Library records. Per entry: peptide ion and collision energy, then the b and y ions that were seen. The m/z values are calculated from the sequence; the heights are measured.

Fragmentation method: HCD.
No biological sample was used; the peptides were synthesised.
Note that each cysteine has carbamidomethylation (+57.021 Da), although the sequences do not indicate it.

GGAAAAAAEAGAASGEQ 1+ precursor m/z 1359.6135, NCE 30
productMz:147.076; y:22; ann:y1
productMz:257.124; y:19; ann:b4
productMz:328.162; y:41; ann:b5
productMz:333.140; y:11; ann:y3
productMz:399.199; y:93; ann:b6
productMz:420.173; y:37; ann:y4
productMz:470.236; y:100; ann:b7
productMz:491.210; y:33; ann:y5
productMz:541.273; y:57; ann:b8
productMz:562.247; y:11; ann:y6
productMz:619.268; y:27; ann:y7
productMz:670.315; y:93; ann:b9
productMz:690.305; y:38; ann:y8
productMz:741.353; y:53; ann:b10
productMz:798.374; y:66; ann:b11
productMz:819.348; y:11; ann:y9
productMz:869.411; y:53; ann:b12
productMz:890.385; y:17; ann:y10
productMz:940.448; y:29; ann:b13
productMz:961.422; y:12; ann:y11

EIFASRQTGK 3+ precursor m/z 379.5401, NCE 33
productMz:147.113; y:32; ann:y1
productMz:204.134; y:21; ann:y2
productMz:243.134; y:2; ann:b2
productMz:305.182; y:7; ann:y3
productMz:338.690; y:38; ann:y6 2+
productMz:374.209; y:100; ann:y7 2+
productMz:433.241; y:3; ann:y4
productMz:447.743; y:53; ann:y8 2+
productMz:461.239; y:2; ann:b4
productMz:548.271; y:14; ann:b5
productMz:589.342; y:6; ann:y5
productMz:676.374; y:49; ann:y6
productMz:704.373; y:4; ann:b6
productMz:747.411; y:48; ann:y7
productMz:894.479; y:4; ann:y8

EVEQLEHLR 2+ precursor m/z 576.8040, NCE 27
productMz:175.119; y:21; ann:y1
productMz:229.118; y:35; ann:b2
productMz:288.203; y:25; ann:y2
productMz:334.198; y:4; ann:y5 2+
productMz:358.161; y:10; ann:b3
productMz:398.227; y:17; ann:y6 2+
productMz:425.262; y:50; ann:y3
productMz:462.749; y:72; ann:y7 2+
productMz:486.219; y:10; ann:b4
productMz:512.283; y:27; ann:y8 2+
productMz:554.305; y:80; ann:y4
productMz:599.304; y:8; ann:b5
productMz:667.389; y:68; ann:y5
productMz:728.346; y:4; ann:b6
productMz:795.447; y:54; ann:y6
productMz:865.405; y:9; ann:b7
productMz:924.490; y:100; ann:y7
productMz:978.489; y:7; ann:b8

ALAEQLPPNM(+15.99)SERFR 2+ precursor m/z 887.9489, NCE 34
productMz:175.119; y:91; ann:y1
productMz:185.128; y:35; ann:b2
productMz:256.166; y:41; ann:b3
productMz:385.208; y:41; ann:b4
productMz:478.288; y:39; ann:y3
productMz:513.267; y:100; ann:b5
productMz:575.277; y:48; ann:y9 2+
productMz:626.351; y:77; ann:b6
productMz:1149.547; y:35; ann:y9

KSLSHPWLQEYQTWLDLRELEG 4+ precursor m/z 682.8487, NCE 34
productMz:185.108; y:2; ann:b5 3+
productMz:205.082; y:10; ann:y2
productMz:216.134; y:2; ann:b2
productMz:277.158; y:2; ann:b5 2+
productMz:318.166; y:1; ann:y3
productMz:329.218; y:2; ann:b3
productMz:402.880; y:3; ann:b10 3+
productMz:416.250; y:4; ann:b4
productMz:418.724; y:9; ann:b7 2+
productMz:447.209; y:2; ann:y4
productMz:457.235; y:4; ann:b11 3+
productMz:475.266; y:13; ann:b8 2+
productMz:533.604; y:7; ann:b13 3+
productMz:539.296; y:33; ann:b9 2+
productMz:553.309; y:49; ann:b5
productMz:603.310; y:16; ann:y5
productMz:603.817; y:100; ann:b10 2+
productMz:616.320; y:3; ann:y10 2+
productMz:685.349; y:35; ann:b11 2+
productMz:716.394; y:62; ann:y6
productMz:749.378; y:31; ann:b12 2+
productMz:799.902; y:27; ann:b13 2+
productMz:804.410; y:4; ann:b19 3+
productMz:831.421; y:77; ann:y7
productMz:836.441; y:10; ann:b7
productMz:892.941; y:4; ann:b14 2+
productMz:944.505; y:51; ann:y8
productMz:949.525; y:10; ann:b8
productMz:1077.584; y:7; ann:b9
productMz:1130.584; y:14; ann:y9
productMz:1206.627; y:13; ann:b10
productMz:1231.632; y:9; ann:y10

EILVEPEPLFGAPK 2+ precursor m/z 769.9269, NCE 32
productMz:147.113; y:27; ann:y1
productMz:243.134; y:100; ann:b2
productMz:244.166; y:19; ann:y2
productMz:315.203; y:7; ann:y3
productMz:356.218; y:53; ann:b3
productMz:365.218; y:11; ann:y7 2+
productMz:372.224; y:16; ann:y4
productMz:455.286; y:28; ann:b4
productMz:519.293; y:17; ann:y5
productMz:729.429; y:42; ann:y7
productMz:955.525; y:85; ann:y9
productMz:1084.567; y:40; ann:y10
productMz:1183.636; y:15; ann:y11
productMz:1296.720; y:12; ann:y12

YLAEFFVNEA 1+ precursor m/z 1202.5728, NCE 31
productMz:219.098; y:6; ann:y2
productMz:277.155; y:100; ann:b2
productMz:333.140; y:25; ann:y3
productMz:348.192; y:56; ann:b3
productMz:432.209; y:24; ann:y4
productMz:477.234; y:72; ann:b4
productMz:579.277; y:73; ann:y5
productMz:624.303; y:44; ann:b5
productMz:726.346; y:22; ann:y6
productMz:771.371; y:26; ann:b6
productMz:870.440; y:7; ann:b7

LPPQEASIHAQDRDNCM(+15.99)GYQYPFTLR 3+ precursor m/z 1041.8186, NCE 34
productMz:175.119; y:61; ann:y1
productMz:211.144; y:75; ann:b2
productMz:288.203; y:10; ann:y2
productMz:565.298; y:7; ann:b5
productMz:633.372; y:62; ann:y5
productMz:796.435; y:32; ann:y6
productMz:918.911; y:32; ann:y14 2+
productMz:924.494; y:25; ann:y7
productMz:976.425; y:19; ann:y15 2+
productMz:1040.454; y:20; ann:y16 2+
productMz:1075.973; y:59; ann:y17 2+
productMz:1087.557; y:12; ann:y8
productMz:1144.502; y:100; ann:y18 2+
productMz:1201.044; y:24; ann:y19 2+
productMz:1244.560; y:42; ann:y20 2+
productMz:1280.079; y:45; ann:y21 2+
productMz:1344.600; y:45; ann:y22 2+
productMz:1368.103; y:21; ann:b23 2+
productMz:1408.629; y:15; ann:y23 2+
productMz:1457.156; y:53; ann:y24 2+

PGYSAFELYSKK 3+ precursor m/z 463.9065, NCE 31
productMz:147.113; y:24; ann:y1
productMz:155.081; y:17; ann:b2
productMz:263.155; y:11; ann:y4 2+
productMz:275.208; y:22; ann:y2
productMz:318.145; y:15; ann:b3
productMz:319.697; y:17; ann:y5 2+
productMz:362.240; y:46; ann:y3
productMz:405.177; y:17; ann:b4
productMz:457.753; y:7; ann:y7 2+
productMz:476.214; y:62; ann:b5
productMz:525.303; y:100; ann:y4
productMz:536.787; y:11; ann:y9 2+
productMz:618.319; y:5; ann:y10 2+
productMz:623.282; y:35; ann:b6
productMz:638.387; y:74; ann:y5
productMz:646.830; y:13; ann:y11 2+
productMz:752.325; y:35; ann:b7
productMz:767.430; y:41; ann:y6
productMz:865.409; y:3; ann:b8
productMz:914.498; y:9; ann:y7
productMz:985.535; y:6; ann:y8
productMz:1072.567; y:7; ann:y9

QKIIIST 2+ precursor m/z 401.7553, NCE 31
productMz:120.066; y:91; ann:y1
productMz:207.098; y:100; ann:y2
productMz:257.161; y:11; ann:b2
productMz:370.245; y:34; ann:b3
productMz:483.329; y:29; ann:b4
productMz:596.413; y:9; ann:b5

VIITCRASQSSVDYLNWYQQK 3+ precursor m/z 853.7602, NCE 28
productMz:147.113; y:49; ann:y1
productMz:213.160; y:96; ann:b2
productMz:566.293; y:38; ann:y4
productMz:752.373; y:71; ann:y5
productMz:866.416; y:100; ann:y6
productMz:979.500; y:72; ann:y7
productMz:997.494; y:34; ann:b17 2+
productMz:1029.551; y:39; ann:b9
productMz:1117.518; y:51; ann:y18 2+
productMz:1174.060; y:48; ann:y19 2+
productMz:1257.590; y:55; ann:y9
productMz:1417.710; y:32; ann:b13